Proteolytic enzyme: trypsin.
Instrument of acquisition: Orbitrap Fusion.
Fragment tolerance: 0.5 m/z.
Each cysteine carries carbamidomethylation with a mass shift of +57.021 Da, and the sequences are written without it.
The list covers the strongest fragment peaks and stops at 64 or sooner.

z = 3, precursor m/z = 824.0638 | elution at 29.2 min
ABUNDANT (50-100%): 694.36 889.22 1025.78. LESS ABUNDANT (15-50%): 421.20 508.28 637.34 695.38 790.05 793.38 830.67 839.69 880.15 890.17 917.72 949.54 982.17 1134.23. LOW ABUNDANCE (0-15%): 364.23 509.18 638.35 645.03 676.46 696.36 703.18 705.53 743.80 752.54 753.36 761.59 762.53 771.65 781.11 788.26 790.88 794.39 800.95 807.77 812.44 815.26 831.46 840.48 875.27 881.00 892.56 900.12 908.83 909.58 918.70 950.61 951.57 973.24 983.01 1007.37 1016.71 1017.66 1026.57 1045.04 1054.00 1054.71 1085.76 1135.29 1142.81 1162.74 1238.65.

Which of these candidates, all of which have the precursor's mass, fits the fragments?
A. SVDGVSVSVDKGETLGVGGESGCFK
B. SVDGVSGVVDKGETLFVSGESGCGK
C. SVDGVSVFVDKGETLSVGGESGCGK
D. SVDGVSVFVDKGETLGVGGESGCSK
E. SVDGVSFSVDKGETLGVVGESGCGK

Option: E; peptide: SVDGVSFSVDKGETLGVVGESGCGK. b and y ion matches: 7 for A, 16 for B, 17 for C, 8 for D and 21 for E.

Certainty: confident
What each peak is: y3 = 364.23, y4 = 421.20, y5 = 508.28, y5 M+1 = 509.18, y6 = 637.34, y6 M+1 = 638.35, y7 = 694.36, y7 M+1 = 695.38, b15-H2O^2 = 752.54, b15^2 = 761.59, b16-H2O^2 = 781.11, b16^2 = 790.05, y8 = 793.38, y8 M+1 = 794.39, b17-H2O^2 = 830.67, b17^2 = 839.69, b18-H2O^2 = 880.15, b18^2 = 889.22, y9 = 892.56, b19^2 = 917.72, y10 = 949.54, y10 M+1 = 950.61, b20^2 = 982.17, b21^2 = 1025.78, b22-H2O^2 = 1045.04, b22^2 = 1054.00, b23^2 = 1134.23, y23^2 = 1142.81, b24^2 = 1162.74